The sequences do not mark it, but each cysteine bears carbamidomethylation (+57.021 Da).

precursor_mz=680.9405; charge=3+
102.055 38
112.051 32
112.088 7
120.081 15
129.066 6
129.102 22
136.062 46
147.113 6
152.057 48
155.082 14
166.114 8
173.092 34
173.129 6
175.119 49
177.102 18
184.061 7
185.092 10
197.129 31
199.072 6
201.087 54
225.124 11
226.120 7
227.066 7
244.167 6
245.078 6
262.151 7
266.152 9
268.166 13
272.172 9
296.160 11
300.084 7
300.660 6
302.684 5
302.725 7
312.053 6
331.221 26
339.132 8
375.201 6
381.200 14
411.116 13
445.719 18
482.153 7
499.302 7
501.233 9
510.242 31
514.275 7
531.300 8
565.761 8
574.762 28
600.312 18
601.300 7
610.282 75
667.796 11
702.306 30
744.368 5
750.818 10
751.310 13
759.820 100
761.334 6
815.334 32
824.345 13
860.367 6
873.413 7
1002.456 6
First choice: [Gln->pyro-Glu]-QLAEDS[Phospho]DAEEETEAERR 99%
Modifications: cyclisation to pyroglutamate on the N-terminus and phosphorylation on S6; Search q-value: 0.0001; Organism: Neurospora crassa; Neutral mass: 2039.800 Da; Residues whose order the peaks leave open: Q1-L2, E4-S6, T12-E13, A14-E15
Interpreted peaks: y13-98^2+ (759.82), y10^2+ (610.28), int AE (201.09), y1 (175.12), imm E (102.06), int AE-28 (173.09), a2 (197.13), y8^2+ (510.24), y12-98^2+ (702.31), y9^2+ (574.76), y2 (331.22), y7^2+ (445.72), y6^2+ (381.20), y14-98^2+ (824.35), a3 (268.17), y11^2+ (667.80), b3 (296.16), b2 (225.12), y4^2+ (266.15), y8-18^2+ (501.23), y9-18^2+ (565.76), y2^2+ (166.11), y4 (531.30), imm R-17 (112.09), y4-17 (514.28), y7-17 (873.41), int ED-18 (227.07), y8-17 (1002.46), int ED (245.08), y6-17 (744.37)

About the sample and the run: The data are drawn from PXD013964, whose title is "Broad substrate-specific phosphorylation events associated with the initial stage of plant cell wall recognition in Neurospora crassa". Species: Neurospora crassa. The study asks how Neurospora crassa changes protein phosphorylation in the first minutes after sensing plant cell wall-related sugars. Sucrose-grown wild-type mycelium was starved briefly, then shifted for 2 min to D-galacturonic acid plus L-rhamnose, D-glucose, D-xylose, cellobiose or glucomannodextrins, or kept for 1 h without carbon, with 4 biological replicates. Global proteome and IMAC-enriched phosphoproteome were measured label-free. Digestion: trypsin. Instrument = Q Exactive.